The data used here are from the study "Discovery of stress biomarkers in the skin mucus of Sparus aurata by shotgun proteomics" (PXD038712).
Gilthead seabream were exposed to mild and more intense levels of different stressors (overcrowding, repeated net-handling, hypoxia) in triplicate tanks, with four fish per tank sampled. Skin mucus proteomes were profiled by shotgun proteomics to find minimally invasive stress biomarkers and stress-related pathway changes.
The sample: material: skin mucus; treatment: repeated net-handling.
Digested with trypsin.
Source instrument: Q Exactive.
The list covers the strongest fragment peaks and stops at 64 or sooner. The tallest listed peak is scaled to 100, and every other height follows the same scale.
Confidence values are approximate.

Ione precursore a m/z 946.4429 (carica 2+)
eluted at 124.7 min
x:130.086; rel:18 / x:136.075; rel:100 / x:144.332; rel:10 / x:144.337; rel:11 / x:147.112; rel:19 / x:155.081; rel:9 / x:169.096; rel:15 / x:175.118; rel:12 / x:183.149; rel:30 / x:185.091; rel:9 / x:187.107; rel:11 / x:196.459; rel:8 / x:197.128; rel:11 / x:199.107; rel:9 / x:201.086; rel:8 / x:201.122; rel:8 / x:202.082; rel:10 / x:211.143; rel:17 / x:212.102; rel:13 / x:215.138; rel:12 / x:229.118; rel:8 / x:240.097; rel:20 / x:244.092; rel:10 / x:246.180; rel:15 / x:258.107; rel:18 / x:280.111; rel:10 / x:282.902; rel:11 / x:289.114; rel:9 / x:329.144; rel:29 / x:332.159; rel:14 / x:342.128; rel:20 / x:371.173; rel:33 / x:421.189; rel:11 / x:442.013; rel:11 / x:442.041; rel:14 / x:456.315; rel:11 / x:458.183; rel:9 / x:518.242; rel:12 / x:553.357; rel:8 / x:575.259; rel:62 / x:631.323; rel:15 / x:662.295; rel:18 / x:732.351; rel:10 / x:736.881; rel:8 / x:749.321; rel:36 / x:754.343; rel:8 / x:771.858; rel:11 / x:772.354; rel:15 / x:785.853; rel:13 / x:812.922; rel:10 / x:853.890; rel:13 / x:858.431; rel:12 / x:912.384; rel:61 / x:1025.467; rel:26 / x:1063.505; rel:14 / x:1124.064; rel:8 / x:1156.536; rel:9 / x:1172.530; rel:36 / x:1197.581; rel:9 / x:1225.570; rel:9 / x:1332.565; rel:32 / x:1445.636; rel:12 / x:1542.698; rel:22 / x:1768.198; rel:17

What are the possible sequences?
VSYPLC(cam)FIYSSPNGC(cam)K
Posterior probability: 99%

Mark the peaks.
{"147.112": "y1", "575.259": "y5", "662.295": "y6", "749.321": "y7", "912.384": "y8", "1025.467": "y9", "1172.530": "y10", "1332.565": "y11", "1445.636": "y12", "1542.698": "y13", "771.858": "y13^2", "187.107": "b2", "130.086": "y1-NH3", "169.096": "b2-H2O", "332.159": "b3-H2O", "183.149": "int. PL-CO", "185.091": "int. SP", "211.143": "int. PL", "212.102": "int. PN", "371.173": "int. PLC(cam)", "421.189": "int. LC(cam)F", "518.242": "int. PLC(cam)F", "631.323": "int. PLC(cam)FI", "136.075": "imm(Y)", "772.354": "y13^2 13C"}

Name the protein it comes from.
Glia maturation factor (gmfg, A0A671UPP9), residues 68 to 83.

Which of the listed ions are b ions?
b2.